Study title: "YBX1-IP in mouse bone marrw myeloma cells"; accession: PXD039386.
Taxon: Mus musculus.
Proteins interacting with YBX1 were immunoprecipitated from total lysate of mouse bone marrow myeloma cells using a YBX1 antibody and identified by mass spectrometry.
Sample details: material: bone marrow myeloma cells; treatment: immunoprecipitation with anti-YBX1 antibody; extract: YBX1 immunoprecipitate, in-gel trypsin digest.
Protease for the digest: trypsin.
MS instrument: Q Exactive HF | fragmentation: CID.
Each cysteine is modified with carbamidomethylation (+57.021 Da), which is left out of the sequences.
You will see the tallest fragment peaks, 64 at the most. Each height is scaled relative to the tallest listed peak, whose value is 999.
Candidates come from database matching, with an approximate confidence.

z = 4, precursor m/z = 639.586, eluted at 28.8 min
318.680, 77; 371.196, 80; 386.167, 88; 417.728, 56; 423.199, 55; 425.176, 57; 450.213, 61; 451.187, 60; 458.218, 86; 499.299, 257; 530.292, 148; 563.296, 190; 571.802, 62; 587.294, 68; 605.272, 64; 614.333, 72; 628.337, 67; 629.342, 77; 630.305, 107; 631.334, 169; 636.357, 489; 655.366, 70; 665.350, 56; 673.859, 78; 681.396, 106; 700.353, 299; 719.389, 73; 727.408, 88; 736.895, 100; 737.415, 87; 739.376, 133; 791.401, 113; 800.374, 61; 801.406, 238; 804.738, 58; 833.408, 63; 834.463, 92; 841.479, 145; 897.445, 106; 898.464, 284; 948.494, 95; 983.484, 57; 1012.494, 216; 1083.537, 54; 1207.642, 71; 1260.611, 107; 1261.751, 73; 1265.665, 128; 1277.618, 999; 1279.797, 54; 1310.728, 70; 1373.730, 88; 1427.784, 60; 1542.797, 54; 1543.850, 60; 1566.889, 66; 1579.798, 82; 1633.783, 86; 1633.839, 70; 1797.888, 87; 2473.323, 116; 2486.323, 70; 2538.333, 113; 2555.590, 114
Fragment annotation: 371.196 [int. DLAA], 450.213 [y3], 499.299 [y4-CH4SO], 563.296 [y4], 636.357 [y5-CH4SO], 665.350 [y11++], 681.396 [b7-H2O], 700.353 [y5], 736.895 [b14++], 801.406 [y6], 834.463 [y7-CH4SO], 841.479 [b9], 898.464 [y7], 1012.494 [y8], 1083.537 [y9], 1373.730 [b13], 1543.850 [b15]
Candidate: KLDLAASAAHTFFVANPTHLQM(+15.99)R
Match confidence: 90%
Theoretical neutral mass: 2554.3115 Da; Backbone bonds with an ion: 10 of 22; Taxon: Mus musculus